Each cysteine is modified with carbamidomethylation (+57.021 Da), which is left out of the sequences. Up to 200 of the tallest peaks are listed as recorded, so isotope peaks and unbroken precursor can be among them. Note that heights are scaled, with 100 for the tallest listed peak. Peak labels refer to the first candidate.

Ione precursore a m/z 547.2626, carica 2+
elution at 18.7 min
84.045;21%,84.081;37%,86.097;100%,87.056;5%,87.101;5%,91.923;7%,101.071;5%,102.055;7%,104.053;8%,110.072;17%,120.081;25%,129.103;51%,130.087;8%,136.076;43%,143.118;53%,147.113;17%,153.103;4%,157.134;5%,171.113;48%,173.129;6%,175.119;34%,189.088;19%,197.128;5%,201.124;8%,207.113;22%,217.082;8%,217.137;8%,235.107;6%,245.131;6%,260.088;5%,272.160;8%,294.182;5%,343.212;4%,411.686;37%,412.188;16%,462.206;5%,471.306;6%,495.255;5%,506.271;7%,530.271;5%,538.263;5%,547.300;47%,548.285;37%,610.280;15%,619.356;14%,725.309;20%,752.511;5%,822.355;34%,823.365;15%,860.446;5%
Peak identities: 147.113: y(1) +K | 294.182: y(2) +F | 495.255: y(4) +SN | 610.280: y(5) +D | 725.309: y(6) +D | 822.355: y(7) +P | 411.686: y(7)^2 | 462.206: y(8)^2 +T | 171.113: b(2) +GL | 272.160: b(3) +T | 129.103: y(1)-H2O | 130.087: y(1)-NH3 | 153.103: b(2)-H2O | 143.118: a(2) | 538.263: precursor-H2O^2 | 84.081: immonium K-NH3 | 86.097: immonium L/I | 87.056: immonium N | 120.081: immonium F | 87.101: immonium L/I iso1 | 412.188: y(7)^2 iso1 | 823.365: y(7) iso1
Match: GLTPDDSNFK - secure
Error: +1.7 ppm
Explained intensity: 58%
Bond coverage: 7 of 9

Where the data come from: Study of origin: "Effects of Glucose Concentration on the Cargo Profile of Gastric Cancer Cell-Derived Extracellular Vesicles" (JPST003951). Sample: Mus musculus. Peptides were produced with trypsin as the protease. Tandem mass spectra were obtained on Q Exactive.